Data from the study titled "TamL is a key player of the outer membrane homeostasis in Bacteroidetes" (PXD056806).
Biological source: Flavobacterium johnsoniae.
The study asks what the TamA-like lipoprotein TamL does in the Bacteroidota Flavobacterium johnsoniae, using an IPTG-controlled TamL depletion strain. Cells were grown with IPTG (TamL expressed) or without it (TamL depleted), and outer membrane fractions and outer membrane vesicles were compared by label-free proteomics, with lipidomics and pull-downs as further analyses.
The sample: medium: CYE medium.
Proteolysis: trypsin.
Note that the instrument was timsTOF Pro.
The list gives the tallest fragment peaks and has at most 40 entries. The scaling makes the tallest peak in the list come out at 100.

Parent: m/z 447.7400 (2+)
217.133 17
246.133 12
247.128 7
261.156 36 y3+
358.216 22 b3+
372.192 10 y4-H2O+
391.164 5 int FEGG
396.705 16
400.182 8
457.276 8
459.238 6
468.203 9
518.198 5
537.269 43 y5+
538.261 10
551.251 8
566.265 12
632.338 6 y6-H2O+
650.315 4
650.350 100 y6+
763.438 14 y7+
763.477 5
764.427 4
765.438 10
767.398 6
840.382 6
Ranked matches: {"MLLFEGGK": "near certain"}
PTMs: none
Backbone bonds with an ion: 4 of 7
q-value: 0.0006
Measured neutral mass: 893.465 Da